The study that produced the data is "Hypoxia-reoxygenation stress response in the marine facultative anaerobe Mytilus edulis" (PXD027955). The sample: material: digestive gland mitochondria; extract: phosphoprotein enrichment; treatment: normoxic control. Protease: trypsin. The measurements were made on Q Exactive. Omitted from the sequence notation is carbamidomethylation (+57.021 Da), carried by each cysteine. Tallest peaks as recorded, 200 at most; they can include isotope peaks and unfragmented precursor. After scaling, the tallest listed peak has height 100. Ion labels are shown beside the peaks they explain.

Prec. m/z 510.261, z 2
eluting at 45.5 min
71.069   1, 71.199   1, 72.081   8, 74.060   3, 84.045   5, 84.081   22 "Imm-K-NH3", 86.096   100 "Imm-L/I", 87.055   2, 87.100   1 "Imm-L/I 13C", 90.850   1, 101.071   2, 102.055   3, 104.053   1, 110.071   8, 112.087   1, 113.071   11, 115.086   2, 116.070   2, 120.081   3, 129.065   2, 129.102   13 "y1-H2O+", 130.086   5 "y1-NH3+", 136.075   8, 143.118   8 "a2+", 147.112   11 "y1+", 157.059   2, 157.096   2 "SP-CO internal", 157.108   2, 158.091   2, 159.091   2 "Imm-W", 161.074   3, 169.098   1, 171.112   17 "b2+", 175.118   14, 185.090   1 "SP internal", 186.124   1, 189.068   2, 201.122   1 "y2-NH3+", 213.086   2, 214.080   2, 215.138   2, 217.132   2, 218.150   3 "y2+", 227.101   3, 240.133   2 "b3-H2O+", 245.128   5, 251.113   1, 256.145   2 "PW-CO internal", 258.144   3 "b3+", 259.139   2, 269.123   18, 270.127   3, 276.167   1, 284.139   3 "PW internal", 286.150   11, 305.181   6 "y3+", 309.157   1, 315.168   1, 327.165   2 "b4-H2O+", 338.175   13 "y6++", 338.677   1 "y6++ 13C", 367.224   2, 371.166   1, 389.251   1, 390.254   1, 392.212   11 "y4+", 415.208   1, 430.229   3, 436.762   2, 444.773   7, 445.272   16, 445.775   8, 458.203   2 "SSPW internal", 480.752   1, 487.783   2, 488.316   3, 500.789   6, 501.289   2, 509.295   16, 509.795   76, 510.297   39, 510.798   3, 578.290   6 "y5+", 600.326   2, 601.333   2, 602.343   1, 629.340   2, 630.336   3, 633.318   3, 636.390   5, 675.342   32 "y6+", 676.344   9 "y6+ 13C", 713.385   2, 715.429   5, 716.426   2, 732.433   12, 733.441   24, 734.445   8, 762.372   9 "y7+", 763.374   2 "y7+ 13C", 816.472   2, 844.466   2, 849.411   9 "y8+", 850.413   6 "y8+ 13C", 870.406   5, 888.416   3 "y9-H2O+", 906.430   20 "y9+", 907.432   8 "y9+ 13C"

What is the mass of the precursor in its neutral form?
It comes to 1018.507 Da, via (m/z − 1.00728) × 2.

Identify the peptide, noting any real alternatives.
LGSSPWSSAK [firm, 99%]

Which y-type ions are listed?
y1, y2, y3, y4, y5, y6, y7, y8 and y9.